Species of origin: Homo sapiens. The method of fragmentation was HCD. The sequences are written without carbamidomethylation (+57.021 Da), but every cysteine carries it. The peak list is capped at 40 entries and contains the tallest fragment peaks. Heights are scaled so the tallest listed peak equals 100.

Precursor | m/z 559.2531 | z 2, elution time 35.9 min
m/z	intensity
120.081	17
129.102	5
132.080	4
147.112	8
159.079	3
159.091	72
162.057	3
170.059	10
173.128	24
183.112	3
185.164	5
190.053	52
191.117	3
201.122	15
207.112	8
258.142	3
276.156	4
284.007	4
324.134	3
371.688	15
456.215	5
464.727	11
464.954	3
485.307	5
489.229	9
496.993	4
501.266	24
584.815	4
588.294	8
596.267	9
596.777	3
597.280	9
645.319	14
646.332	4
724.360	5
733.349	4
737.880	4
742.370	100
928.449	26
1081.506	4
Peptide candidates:
#1 [Acetyl]-M[Oxidation]WPGSPQEK, near certain
PTMs: acetylation on the N-terminus and oxidation on M1; Elemental formula: C49H72N12O16S; Calculated mass: 1116.4910 Da; Share of listed intensity explained: 71%; Bonds covered: 7 of 8; Source protein: Arginine/serine-rich protein 1 (RSRP1, Q9BUV0); Protein positions: 8-16; Species: Homo sapiens
Identified fragments: y1-18 (129.102), y1 (147.112), Imm-W (159.091), a1 (162.057), b1 (190.053), y2-18 (258.142), y2 (276.156), y7^2+ (371.688), y8-17^2+ (456.215), y8^2+ (464.727), y4 (501.266), y5 (588.294), internal PGSPQE (596.267), y6 (645.319), y7-18 (724.360), y7 (742.370), y8 (928.449)